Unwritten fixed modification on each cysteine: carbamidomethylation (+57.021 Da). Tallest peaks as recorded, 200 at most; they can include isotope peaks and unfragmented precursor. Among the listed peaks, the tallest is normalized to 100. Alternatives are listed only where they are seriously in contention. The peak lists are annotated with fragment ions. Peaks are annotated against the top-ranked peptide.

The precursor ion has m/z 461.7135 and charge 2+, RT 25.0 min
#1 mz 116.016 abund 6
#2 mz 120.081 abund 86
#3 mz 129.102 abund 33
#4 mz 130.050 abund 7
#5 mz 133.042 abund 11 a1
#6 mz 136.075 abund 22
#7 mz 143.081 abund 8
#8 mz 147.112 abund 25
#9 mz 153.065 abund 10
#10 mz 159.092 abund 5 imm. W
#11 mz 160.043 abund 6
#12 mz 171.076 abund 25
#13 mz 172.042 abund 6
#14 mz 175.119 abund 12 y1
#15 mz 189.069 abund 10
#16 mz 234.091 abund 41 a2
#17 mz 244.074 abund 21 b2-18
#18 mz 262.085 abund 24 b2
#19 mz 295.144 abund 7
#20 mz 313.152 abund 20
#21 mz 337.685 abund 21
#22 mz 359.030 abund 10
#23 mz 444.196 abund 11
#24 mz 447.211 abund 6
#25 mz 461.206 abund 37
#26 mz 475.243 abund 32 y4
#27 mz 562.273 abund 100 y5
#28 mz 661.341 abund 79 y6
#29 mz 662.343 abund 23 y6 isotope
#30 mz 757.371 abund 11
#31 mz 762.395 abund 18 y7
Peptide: CTVSGWGR
How sure: 99%
Modifications: only the fixed ones
Monoisotopic mass: 921.4127 Da
Mass error: -0.3 ppm
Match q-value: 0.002
Source protein: Complement factor I (CFI, A0A8I3Q318)
Location: 483-490
Taxon: Canis lupus

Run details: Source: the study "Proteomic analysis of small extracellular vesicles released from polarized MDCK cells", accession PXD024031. The sample material stems from Canis lupus familiaris. Conditions of this sample: strain: MDCK; material: small extracellular vesicles (100,000 g pellet) from conditioned medium; medium: culture medium without fetal bovine serum. The peptides result from digestion with trypsin. Data acquired on Q Exactive.